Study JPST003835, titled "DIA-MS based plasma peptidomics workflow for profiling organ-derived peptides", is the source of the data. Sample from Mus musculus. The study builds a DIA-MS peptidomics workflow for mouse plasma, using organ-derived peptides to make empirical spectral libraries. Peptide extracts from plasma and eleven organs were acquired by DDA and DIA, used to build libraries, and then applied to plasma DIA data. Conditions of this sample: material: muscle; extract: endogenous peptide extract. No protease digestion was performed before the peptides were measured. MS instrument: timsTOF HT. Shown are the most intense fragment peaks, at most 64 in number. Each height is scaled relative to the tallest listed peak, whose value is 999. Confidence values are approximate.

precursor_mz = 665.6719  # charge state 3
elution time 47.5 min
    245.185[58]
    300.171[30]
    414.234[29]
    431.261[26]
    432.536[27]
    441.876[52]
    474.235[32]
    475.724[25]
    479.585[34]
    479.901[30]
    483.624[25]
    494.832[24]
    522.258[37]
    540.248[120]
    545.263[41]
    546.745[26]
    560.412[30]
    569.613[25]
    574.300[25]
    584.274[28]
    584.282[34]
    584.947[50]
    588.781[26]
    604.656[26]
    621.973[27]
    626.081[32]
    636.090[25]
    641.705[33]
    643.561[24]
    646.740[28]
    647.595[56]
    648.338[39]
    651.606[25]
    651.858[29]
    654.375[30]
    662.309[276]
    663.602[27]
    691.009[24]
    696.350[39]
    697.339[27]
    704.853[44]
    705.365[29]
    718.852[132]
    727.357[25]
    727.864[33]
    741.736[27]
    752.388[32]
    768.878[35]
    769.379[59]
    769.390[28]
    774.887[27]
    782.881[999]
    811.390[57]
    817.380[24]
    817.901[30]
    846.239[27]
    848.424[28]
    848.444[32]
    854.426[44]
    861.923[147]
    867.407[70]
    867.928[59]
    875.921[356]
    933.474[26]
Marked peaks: y2 at 245.19; int(WL) at 300.17; y3 at 431.26; b9(2+) at 475.72; b10(2+) at 540.25; b11(2+) at 588.78; b12(2+) at 662.31; b13(2+) at 718.85; b14(2+) at 782.88; b15-NH3(2+) at 867.41; b15(2+) at 875.92
Call: SSPGRHEAQEPFLQWLL [strong]
Modified residues: none
Calculated monoisotopic mass: 1994.0010 Da
Error: -3.6 ppm
Intensity explained: 53%
Bonds covered: 7 of 16
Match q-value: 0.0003
Measured neutral mass: 1993.994 Da